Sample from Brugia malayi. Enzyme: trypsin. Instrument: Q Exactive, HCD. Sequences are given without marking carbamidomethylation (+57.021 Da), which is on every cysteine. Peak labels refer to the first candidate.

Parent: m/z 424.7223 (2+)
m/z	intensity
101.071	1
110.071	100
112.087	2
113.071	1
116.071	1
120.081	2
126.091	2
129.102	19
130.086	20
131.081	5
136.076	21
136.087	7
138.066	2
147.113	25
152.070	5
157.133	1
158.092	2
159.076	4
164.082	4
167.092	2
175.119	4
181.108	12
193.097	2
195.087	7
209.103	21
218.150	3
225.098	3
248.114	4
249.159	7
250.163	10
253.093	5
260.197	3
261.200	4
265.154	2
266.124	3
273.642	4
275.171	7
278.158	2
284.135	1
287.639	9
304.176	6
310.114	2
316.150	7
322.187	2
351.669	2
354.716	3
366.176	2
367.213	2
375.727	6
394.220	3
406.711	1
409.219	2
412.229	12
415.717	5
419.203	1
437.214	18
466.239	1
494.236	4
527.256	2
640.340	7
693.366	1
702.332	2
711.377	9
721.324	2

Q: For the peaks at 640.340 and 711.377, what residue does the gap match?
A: The gap comes to 71.037. The residue that fits is alanine (A), residue mass 71.037.

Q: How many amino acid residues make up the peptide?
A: 8 amino acid residues.

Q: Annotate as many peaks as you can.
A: 147.113 y1; 218.150 y2; 275.171 y3; 412.229 y4; 527.256 y5; 640.340 y6; 711.377 y7; 209.103 b2; 322.187 b3; 437.214 b4; 287.639 b5++; 316.150 b6++; 702.332 b7; 351.669 b7++; 129.102 y1-H2O; 130.086 y1-NH3; 394.220 y4-H2O; 693.366 y7-H2O; 304.176 b3-H2O; 419.203 b4-H2O; 181.108 a2; 409.219 a4; 415.717 parent-H2O++; 167.092 int(HG-CO); 195.087 int(HG); 225.098 int(DH-CO); 253.093 int(DH); 266.124 int(HGA); 310.114 int(DHG); 366.176 int(LDH); 110.071 immonium H

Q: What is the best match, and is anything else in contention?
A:
  HALDHGAK (99%)

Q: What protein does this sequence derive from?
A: Phosphoglycerate kinase (bma-pgk-1, A0A0H5S3P5), residues 48 to 55.

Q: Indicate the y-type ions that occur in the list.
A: y1, y2, y3, y4, y5, y6 and y7.